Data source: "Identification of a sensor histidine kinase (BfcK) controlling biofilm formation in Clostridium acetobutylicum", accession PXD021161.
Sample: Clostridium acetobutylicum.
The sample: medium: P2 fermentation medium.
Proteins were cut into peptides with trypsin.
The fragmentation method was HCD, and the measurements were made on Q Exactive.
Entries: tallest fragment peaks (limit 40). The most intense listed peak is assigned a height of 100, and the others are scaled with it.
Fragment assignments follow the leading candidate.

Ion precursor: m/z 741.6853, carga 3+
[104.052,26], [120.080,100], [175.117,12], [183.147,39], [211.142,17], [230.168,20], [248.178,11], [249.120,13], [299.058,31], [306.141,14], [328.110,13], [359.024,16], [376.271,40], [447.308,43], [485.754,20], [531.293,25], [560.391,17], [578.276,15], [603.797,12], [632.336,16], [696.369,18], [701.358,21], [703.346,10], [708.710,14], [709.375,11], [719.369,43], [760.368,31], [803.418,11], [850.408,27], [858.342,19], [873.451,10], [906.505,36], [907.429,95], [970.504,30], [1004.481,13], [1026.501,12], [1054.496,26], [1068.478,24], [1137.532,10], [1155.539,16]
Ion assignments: 175.12 = y1 +R | 858.34 = y8 | 1068.48 = y10 +PL | 531.29 = b3 +[TMT6plex]-SVD | 632.34 = b4 +T | 719.37 = b5 +S | 850.41 = b6 +M | 907.43 = b7 +G | 1054.50 = b8 +F | 1155.54 = b9 +T | 703.35 = y7-H3PO4 | 760.37 = y8-H3PO4 | 873.45 = y9-H3PO4 | 970.50 = y10-H3PO4 | 1004.48 = y10-CH4SO | 485.75 = y10-H3PO4^2 | 701.36 = b5-H2O | 1137.53 = b9-H2O | 1026.50 = a8 | 183.15 = int PL-CO | 211.14 = int PL | 249.12 = int FT | 306.14 = int GFT | 104.05 = imm M | 120.08 = imm F | 230.17 = cleaved tag
Matches:
1. [TMT6plex]-SVDTSMGFTPLGGLAM[Oxidation]GT[Phospho]R [99%]
Mods: a TMT 6/10/11-plex tag on the N-terminus, oxidation on M16 and phosphorylation on T18 | Formula: C88[13C]4H153N23[15N]O33PS2 | Monoisotopic mass: 2222.0315 Da | Explained intensity: 70% | Bonds covered: 9 of 18 | From protein: Acetate kinase (ackA, P71104) | Residues: 222-240 | Protein's organism: Clostridium acetobutylicum | Order not shown by the fragments: S1-D3, P10-L11, G12-T18